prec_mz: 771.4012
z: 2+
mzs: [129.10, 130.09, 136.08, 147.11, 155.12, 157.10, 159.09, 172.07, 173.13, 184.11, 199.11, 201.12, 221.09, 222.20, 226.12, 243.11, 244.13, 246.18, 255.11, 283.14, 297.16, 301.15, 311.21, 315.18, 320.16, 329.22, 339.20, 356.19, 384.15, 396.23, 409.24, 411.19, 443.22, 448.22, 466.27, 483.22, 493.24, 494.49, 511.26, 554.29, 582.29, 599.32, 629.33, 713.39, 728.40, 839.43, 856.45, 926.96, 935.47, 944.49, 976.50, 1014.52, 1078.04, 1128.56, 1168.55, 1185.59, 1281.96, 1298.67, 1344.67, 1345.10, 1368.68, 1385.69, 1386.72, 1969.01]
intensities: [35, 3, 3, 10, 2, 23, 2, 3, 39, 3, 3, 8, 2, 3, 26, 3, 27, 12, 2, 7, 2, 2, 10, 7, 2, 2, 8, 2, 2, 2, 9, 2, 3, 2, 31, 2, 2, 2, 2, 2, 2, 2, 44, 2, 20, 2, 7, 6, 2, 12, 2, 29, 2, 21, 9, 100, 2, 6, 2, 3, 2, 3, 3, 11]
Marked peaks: 147.11 y1 | 246.18 y2 | 409.24 y3 | 466.27 y4 | 629.33 y5 | 728.40 y6 | 856.45 y7 | 1014.52 y9 | 1128.56 y10 | 1185.59 y11 | 1298.67 y12 | 157.10 b2 | 244.13 b3 | 599.32 b7 | 130.09 y1-17 | 839.43 y7-17 | 1168.55 y11-17 | 1368.68 y13-17 | 226.12 b3-18 | 339.20 b4-18 | 396.23 b5-18 | 511.26 b6-17 | 582.29 b7-17 | 129.10 a2 | 172.07 GN internal | 173.13 SI-28 internal | 201.12 SI internal | 221.09 YG internal | 243.11 GNA internal | 320.16 VYG internal | 356.19 IGNA internal | 384.15 YGY internal | 483.22 VYGY internal | 136.08 immonium Y
Match: GVSIGNASQVYGYVK [confident, 99%]
Calculated mass: 1540.7886 Da
Mass error: -0.5 ppm
Explained intensity: 82%
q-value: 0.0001
Order not shown by the fragments: G1-V2

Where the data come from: The origin of the sample is Verticillium dahliae JR2. The study characterises the four velvet proteins of the plant-pathogenic fungus Verticillium dahliae (Vel1, Vel2, Vel3, Vos1) in development, secondary metabolism and tomato infection. For the proteomics part, GFP-tagged velvet proteins were affinity-purified from vegetative mycelium with GFP-Trap beads and compared with free GFP and wild-type controls to find interaction partners. Sample details: strain: JR2; material: mycelium; medium: potato dextrose medium; time: 72 h growth; extract: GFP-Trap affinity pull-down. Peptides were produced with trypsin as the protease. Measured on Q Exactive HF. Charge deconvolution was applied to those fragments whose charge was readable.